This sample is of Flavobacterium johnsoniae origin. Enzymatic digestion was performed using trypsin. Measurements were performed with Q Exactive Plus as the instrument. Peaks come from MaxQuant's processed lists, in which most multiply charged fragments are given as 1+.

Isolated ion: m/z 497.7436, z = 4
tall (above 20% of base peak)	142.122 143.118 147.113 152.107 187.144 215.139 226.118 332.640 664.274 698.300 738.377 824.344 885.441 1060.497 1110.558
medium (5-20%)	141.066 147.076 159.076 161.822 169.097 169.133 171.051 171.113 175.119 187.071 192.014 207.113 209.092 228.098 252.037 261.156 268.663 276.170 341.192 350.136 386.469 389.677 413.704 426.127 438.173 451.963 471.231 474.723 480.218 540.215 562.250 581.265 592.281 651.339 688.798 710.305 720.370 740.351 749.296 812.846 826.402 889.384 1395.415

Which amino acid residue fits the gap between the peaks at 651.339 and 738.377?
The match is serine (S): gap 87.038, residue mass 87.032.

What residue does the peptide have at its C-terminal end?
Lysine (K).

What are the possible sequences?
1. LTPEHQGDPQFSDFKNK: 0.99

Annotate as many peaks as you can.
147.113: y1
261.156: y2
268.663: y4^2+
651.339: y5
738.377: y6
885.441: y7
1110.558: y9
215.139: b2
720.370: y6-H2O
187.144: a2
350.136: int(FSD)
438.173: int(HQGD)

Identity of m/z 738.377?
The peak at m/z 738.377 comes from y6, that is, the last 6 residues (SDFKNK), charge 1+.

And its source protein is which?
Type IX secretion system membrane protein PorP/SprF (Fjoh_3951, A5FCV6), residues 130 to 146.